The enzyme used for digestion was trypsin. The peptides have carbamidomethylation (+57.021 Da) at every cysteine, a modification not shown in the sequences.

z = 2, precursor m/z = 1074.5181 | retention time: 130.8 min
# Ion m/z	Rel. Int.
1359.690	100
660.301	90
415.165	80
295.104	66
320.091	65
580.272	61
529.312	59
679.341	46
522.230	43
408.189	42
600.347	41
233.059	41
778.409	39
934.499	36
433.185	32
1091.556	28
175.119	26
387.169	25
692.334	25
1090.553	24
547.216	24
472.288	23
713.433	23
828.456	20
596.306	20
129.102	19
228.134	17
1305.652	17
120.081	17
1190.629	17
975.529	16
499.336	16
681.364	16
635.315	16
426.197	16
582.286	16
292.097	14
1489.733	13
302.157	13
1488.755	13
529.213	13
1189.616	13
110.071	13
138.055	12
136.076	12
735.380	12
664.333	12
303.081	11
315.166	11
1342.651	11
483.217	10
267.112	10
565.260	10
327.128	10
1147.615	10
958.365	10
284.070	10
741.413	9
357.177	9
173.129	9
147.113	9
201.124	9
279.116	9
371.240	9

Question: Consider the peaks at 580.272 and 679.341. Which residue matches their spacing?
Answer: The match is valine (V): gap 99.069, residue mass 99.068.

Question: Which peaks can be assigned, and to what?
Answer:
147.11	y(1) +K
580.27	y(5)
679.34	y(6) +V
778.41	y(7) +V
934.50	y(9) +GV
1147.62	y(11) +NV
1359.69	y(13) +PD
233.06	b(2) +[Formyl]-GM[Oxidation]
320.09	b(3) +S
547.22	b(5) +LN
660.30	b(6) +L
129.10	y(1)-H2O
1342.65	y(13)-NH3
415.17	b(4)-H2O
483.22	b(5)-CH4SO
529.21	b(5)-H2O
596.31	b(6)-CH4SO
292.10	a(3)
173.13	SL-CO internal
201.12	SL internal
228.13	LN internal
315.17	SLN internal
327.13	PDN internal
357.18	NLE internal
426.20	PDNV internal
582.29	PDNVGV internal
120.08	imm F

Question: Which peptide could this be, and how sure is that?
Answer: [Formyl]-GM[Oxidation]SLNLEPDNVGVVVFGNDK
Confidence: fairly high

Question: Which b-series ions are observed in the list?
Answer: b2, b3, b5 and b6.

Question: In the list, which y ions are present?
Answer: y1, y5, y6, y7, y9, y11 and y13.